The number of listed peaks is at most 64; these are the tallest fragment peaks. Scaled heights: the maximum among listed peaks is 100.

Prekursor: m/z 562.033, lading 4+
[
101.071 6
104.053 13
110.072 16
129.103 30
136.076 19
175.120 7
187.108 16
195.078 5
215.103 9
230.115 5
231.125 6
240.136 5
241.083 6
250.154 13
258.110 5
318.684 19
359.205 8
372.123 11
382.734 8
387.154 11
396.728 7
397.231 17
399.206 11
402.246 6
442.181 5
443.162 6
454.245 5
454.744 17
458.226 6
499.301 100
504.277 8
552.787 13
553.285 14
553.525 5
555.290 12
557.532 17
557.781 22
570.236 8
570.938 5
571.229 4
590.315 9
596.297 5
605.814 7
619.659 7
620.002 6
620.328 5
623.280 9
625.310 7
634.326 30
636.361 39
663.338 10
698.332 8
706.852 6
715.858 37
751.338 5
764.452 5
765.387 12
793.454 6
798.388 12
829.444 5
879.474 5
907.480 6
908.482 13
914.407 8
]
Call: QEMAQKVYGTTEDKHPGVAR, probability 0.99
Modified residues: none; Monoisotopic mass: 2244.0957 Da; Explained intensity: 65%; Backbone bonds with an ion: 14 of 19; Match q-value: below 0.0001; Protein match: sulfate adenylyltransferase (SAMN02745219_03055, A0A1M6L4S9); Residues: 123-142
Peak identities:
499.30 → y5
636.36 → y6
715.86 → y13²⁺
634.33 → y12²⁺
557.78 → parent-NH3⁴⁺
136.08 → immonium Y
318.68 → y6²⁺
557.53 → parent-H2O⁴⁺
110.07 → immonium H
250.15 → y5²⁺
104.05 → immonium M
798.39 → b7-NH3
765.39 → y14²⁺
555.29 → y10²⁺
399.21 → b7-H2O²⁺
372.12 → b3-NH3
663.34 → y18³⁺
570.24 → b5-H2O
382.73 → y7²⁺
698.33 → b6-H2O
605.81 → y11²⁺
619.66 → y17³⁺
175.12 → y1
402.25 → y4
101.07 → a1
241.08 → b2-NH3
443.16 → b4-NH3
706.85 → y13-H2O²⁺
764.45 → y7
258.11 → b2
442.18 → b4-H2O
879.47 → y8
829.44 → y15²⁺
230.12 → a2

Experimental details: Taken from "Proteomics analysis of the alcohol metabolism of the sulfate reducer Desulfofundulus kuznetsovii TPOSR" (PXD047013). The material is from Desulfofundulus sp. TPOSR. The enzyme used for digestion was trypsin. MS instrument: Orbitrap Exploris 480 | fragmentation: HCD.